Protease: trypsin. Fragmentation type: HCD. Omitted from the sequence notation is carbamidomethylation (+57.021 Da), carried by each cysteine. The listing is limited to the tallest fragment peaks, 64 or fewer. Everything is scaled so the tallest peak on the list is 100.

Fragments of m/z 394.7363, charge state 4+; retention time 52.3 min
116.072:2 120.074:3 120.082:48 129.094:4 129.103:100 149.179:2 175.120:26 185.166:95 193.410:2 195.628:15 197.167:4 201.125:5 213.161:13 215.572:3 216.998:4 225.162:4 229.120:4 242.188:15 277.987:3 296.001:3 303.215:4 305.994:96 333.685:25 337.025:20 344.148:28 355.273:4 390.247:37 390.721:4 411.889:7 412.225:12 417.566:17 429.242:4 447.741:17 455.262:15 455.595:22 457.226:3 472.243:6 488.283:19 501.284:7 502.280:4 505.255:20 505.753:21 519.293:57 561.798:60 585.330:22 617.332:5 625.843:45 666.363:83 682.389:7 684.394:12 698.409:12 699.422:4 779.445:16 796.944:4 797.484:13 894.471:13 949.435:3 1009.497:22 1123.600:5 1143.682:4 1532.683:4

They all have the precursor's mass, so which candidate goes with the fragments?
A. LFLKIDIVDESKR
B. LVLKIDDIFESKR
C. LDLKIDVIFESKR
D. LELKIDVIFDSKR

Choose B, LVLKIDDIFESKR. b and y ions matched: 6 for A, 20 for B, 12 for C and 5 for D.

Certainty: almost certain
Assignments: 120.08: imm F, 175.12: y1+, 185.17: a2+, 195.63: y3++, 201.13: int. ID-CO, 213.16: b2+, 229.12: int. ID, 242.19: int. LK, 303.22: y2+, 333.69: y5++, 344.15: int. IDD, 355.27: int. LKI, 390.25: y3+, 417.57: y10+++, 447.74: y7++, 455.26: y11+++, 455.60: y11+++ isotope, 472.24: int. KIDD, 488.28: y12+++, 501.28: y4-H2O+, 505.26: y8++, 505.75: y8++ isotope, 519.29: y4+, 561.80: y9++, 585.33: b10-NH3++, 617.33: y10-NH3++, 625.84: y10++, 666.36: y5+, 682.39: y11++, 779.45: y6+, 797.48: b7+, 894.47: y7+, 1009.50: y8+